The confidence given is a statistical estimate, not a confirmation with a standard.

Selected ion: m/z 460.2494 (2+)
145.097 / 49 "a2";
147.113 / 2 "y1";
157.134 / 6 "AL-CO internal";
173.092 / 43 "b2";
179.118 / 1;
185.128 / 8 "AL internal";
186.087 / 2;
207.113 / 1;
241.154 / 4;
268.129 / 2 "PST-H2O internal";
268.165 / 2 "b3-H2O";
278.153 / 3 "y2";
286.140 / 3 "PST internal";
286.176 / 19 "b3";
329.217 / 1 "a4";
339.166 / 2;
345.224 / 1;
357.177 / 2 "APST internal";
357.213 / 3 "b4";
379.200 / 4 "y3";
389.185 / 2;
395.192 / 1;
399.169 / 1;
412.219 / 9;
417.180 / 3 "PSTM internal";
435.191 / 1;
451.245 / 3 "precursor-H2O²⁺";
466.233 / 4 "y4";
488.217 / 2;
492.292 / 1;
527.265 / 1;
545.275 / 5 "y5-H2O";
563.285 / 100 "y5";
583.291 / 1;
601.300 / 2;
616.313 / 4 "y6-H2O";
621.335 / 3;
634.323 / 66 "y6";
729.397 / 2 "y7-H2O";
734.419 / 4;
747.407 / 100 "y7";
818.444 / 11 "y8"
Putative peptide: TALAPSTMK, probability 99%
Modified residues: none
Chemical formula: C39H70N10O13S
Bonds covered: 8 of 8
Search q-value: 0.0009
Measured neutral mass: 918.484 Da
Residues whose order the peaks leave open: none

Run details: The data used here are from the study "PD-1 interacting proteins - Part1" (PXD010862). The analysed material came from Mus musculus. Recorded for this sample: material: CD4+ effector T cells; extract: Strep-Tactin affinity purification of PD-1 complexes. Enzyme: trypsin. The peptides were measured on Orbitrap Fusion Lumos. Processing: isotope clusters collapsed and converted to charge 1; other peaks left as measured.